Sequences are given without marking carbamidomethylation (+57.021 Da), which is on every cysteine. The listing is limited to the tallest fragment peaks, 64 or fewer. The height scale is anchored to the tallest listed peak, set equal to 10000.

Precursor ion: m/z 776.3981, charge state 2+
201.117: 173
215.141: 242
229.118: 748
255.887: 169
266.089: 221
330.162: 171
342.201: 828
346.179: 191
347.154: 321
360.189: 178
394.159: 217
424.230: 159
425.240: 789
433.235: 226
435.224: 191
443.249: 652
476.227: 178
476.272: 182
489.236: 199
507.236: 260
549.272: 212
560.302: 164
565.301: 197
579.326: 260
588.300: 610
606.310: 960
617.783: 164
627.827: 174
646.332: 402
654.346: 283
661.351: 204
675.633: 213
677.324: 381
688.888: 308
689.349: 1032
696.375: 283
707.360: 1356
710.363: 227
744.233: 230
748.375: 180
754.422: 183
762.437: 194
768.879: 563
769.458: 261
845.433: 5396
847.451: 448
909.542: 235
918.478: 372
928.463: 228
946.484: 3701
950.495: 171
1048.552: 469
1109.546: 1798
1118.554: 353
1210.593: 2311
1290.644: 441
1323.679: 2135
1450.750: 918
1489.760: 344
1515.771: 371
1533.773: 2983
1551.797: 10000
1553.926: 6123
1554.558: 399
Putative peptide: VEITYTPK[+72.0211]DGTQK (favoured, 65%) or VEITYTPKDGTQK[+72.0211] (outside chance, 5%)
The fragments leave the site open.
Ions assigned for the leading candidate: 215.141 internal IT; 229.118 b2; 342.201 b3; 425.240 b4-H2O; 433.235 y4; 443.249 b4; 588.300 b5-H2O; 606.310 b5; 689.349 b6-H2O; 707.360 b6; 748.375 y6; 845.433 y7; 928.463 y8-H2O; 946.484 y8; 1109.546 y9; 1210.593 y10; 1323.679 y11; 1551.797 prec

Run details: Material from Mus musculus was analysed. The proteins underwent trypsin digestion. Instrument of acquisition: timsTOF Pro. The peak lists were processed by MaxQuant, which moves fragments of known charge to their 1+ m/z.